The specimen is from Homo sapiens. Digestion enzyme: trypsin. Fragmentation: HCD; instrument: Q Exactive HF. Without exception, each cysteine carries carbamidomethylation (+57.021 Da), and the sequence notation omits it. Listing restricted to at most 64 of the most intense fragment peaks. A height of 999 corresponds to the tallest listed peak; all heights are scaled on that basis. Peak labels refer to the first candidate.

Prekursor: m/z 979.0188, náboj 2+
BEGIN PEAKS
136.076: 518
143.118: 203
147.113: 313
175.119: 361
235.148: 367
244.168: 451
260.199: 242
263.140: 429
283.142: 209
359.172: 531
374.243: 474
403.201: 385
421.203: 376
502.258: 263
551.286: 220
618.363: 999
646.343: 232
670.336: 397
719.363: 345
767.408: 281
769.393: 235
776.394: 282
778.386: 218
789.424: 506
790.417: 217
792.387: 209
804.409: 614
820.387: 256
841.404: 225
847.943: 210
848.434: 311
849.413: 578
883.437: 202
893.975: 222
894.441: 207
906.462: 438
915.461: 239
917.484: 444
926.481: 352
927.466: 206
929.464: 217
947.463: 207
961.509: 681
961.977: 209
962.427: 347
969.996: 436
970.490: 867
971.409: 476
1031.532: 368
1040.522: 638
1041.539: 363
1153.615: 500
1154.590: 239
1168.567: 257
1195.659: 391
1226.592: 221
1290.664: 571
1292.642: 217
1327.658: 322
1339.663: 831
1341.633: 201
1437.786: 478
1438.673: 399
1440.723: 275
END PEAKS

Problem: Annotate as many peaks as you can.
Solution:
147.113,y1
260.199,y2
374.243,y3
618.363,y5
789.424,y7
926.481,y8
1040.522,y9
1153.615,y10
1290.664,y11
719.363,y12^2
847.943,y15^2
929.464,y16^2
263.140,b2
421.203,b4
804.409,b7
917.484,b8
1031.532,b9
1168.567,b10
1339.663,b12
670.336,b12^2
792.387,b14^2
849.413,b15^2
403.201,b4-18
502.258,b5-18
235.148,a2
969.996,precursor-18^2
970.490,precursor-17^2
359.172,internal NPF
136.076,Y immonium

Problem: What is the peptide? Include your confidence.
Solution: VYGTVFHINHGNPFNLK
Confidence: 99%

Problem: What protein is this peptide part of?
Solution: Glycine N-acyltransferase (GLYAT, Q6IB77), residues 28 to 44.

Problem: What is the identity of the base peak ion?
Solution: What appears at m/z 618.363 is y5, namely the last 5 residues (PFNLK), charge 1+.

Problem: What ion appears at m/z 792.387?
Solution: Peak m/z 792.387 -> b14^2: the first 14 residues (VYGTVFHINHGNPF), charge 2+.

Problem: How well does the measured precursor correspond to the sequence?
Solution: Error +11.5 ppm vs. calculated m/z 979.0076.